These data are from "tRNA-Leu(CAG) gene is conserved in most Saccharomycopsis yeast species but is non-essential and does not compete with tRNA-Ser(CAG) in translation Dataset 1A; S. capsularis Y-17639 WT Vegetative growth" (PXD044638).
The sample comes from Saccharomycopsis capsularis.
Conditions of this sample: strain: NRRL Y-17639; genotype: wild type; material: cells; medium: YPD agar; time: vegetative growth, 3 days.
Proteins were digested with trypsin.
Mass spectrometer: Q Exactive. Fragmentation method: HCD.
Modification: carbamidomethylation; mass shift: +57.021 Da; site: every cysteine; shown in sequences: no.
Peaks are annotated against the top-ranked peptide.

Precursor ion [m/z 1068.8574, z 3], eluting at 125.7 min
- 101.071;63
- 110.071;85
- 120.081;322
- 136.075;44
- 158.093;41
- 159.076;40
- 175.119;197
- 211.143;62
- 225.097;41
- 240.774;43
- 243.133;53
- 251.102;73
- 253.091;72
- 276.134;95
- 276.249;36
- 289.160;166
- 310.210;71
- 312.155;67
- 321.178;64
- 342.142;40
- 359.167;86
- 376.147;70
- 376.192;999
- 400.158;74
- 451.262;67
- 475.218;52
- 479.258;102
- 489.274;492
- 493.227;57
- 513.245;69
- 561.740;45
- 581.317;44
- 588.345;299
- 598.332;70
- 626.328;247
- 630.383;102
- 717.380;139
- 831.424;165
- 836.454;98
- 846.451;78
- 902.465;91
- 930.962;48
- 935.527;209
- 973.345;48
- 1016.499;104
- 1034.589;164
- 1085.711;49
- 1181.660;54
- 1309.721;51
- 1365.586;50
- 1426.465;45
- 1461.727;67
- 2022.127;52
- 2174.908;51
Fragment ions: y1 +R at 175.119 | y2 +N at 289.160 | y3 +S at 376.192 | y4 +I at 489.274 | y5 +V at 588.345 | y6 +E at 717.380 | y7 +N at 831.424 | y8 +A at 902.465 | y9 +N at 1016.499 | b4 at 479.258 | b5 +F at 626.328 | b7 +PL at 836.454 | b8 +V at 935.527 | b9 +V at 1034.589 | b10 +F at 1181.660 | b11 +Q at 1309.721 | y1-NH3 at 158.093 | y3-NH3 at 359.167 | a4 at 451.262 | a5 at 598.332 | int. TG at 159.076 | int. PL at 211.143 | int. DH-CO at 225.097 | int. DH at 253.091 | int. FQ at 276.134 | int. PLV at 310.210 | int. DHF at 400.158 | int. IDHF at 513.245 | immonium Q at 101.071 | immonium H at 110.071 | immonium F at 120.081
Call: LIDHFPLVVFQTGSGTQSNM(+15.99)NANEVISNR
How sure: 0.99
Modifications: oxidation on M20 | Formula: C138H218N40O46S | Cleavages seen: 16 of 28 | Residues whose order the peaks leave open: L1-H4, P6-L7, T12-M20